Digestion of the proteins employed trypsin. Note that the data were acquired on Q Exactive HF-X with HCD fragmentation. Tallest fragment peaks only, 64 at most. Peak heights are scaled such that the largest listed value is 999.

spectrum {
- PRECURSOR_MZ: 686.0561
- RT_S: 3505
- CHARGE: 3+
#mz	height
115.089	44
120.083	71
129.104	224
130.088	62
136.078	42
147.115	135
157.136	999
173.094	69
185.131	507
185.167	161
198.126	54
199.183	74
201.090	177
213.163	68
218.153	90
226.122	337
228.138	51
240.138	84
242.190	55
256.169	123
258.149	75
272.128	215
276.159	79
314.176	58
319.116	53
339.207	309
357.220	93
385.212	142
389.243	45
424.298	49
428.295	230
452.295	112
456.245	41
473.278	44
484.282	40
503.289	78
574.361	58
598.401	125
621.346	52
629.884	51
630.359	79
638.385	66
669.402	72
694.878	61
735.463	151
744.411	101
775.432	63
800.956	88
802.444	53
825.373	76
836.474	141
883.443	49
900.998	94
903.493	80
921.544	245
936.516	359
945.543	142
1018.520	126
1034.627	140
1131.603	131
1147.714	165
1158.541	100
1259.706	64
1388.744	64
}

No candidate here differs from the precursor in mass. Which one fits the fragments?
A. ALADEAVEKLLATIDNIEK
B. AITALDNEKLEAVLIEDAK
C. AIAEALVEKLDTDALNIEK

AIAEALVEKLDTDALNIEK, option C. Matched b and y ions: 9 for A, 5 for B and 19 for C.

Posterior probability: 99%
Fragment matches: y1-H2O at 129.10; y1-NH3 at 130.09; y1 at 147.12; a2 at 157.14; internal-AE-CO at 173.09; b2 at 185.13; internal-LV-CO at 185.17; internal-AE at 201.09; internal-LV at 213.16; internal-LN at 228.14; internal-KL at 242.19; b3 at 256.17; y2-H2O at 258.15; internal-AEA at 272.13; y2 at 276.16; internal-IAE at 314.18; a4 at 357.22; b4 at 385.21; y3 at 389.24; y4 at 503.29; y11-H2O^2 at 621.35; y11^2 at 630.36; y6-H2O at 669.40; y12^2 at 694.88; y13^2 at 744.41; y14^2 at 800.96; y7 at 802.44; y15^2 at 836.47; y16^2 at 901.00; y8 at 903.49; y17^2 at 936.52; y9 at 1018.52; y10 at 1131.60; y11 at 1259.71; y12 at 1388.74